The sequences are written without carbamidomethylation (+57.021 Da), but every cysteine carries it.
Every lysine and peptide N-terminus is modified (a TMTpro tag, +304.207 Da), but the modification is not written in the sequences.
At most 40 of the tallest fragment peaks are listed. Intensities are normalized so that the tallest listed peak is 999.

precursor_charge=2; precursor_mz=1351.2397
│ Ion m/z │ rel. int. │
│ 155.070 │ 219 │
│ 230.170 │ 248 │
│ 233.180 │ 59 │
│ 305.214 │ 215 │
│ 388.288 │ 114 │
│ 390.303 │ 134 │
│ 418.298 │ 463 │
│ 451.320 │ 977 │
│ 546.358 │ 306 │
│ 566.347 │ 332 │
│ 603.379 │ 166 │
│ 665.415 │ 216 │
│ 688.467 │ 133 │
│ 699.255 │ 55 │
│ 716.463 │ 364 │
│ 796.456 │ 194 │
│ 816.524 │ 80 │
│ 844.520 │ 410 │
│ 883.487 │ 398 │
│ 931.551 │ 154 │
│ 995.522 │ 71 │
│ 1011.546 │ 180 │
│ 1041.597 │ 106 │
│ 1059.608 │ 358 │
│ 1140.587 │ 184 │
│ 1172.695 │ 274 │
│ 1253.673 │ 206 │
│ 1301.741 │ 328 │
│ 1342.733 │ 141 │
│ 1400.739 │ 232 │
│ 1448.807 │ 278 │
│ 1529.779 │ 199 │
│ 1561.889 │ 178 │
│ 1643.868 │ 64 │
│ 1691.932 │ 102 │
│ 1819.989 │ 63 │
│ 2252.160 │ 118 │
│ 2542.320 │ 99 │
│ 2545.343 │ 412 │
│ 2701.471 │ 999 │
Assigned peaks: {"451.320": "y1", "566.347": "y2", "665.415": "y3", "796.456": "y4", "883.487": "y5", "1011.546": "y6", "1140.587": "y7", "1253.673": "y8", "1400.739": "y9", "1529.779": "y10", "418.298": "b1", "546.358": "b2", "603.379": "b3", "716.463": "b4", "844.520": "b5", "931.551": "b6", "1059.608": "b7", "1172.695": "b8", "1301.741": "b9", "1448.807": "b10", "1561.889": "b11", "1041.597": "b7-18", "390.303": "a1", "688.467": "a4", "816.524": "a5", "1342.733": "precursor-17^2+", "2701.471": "precursor", "305.214": "intact tag"}
Candidate: LQGLQSQLEFLEQSMVDK
Estimated confidence: 99%
Modifications: only the fixed ones
Matched intensity: 83%
Bonds covered: 17 of 17
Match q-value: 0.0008
Source protein: Unconventional myosin-XVIIIa-like (LOC103067365, A0A9F2WHY3)
Neutral mass: 2700.465 Da
Order not shown by the fragments: none

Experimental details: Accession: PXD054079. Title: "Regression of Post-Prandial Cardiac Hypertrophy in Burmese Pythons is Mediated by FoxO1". Sample organism: Python bivittatus. Conditions of this sample: material: heart ventricle tissue; mixed: pooled feeding timepoints (TMT multiplex). Enzyme used for proteolysis: trypsin. Mass spectrometer: Q Exactive HF-X. Processing: isotope clusters collapsed and converted to charge 1; other peaks left as measured.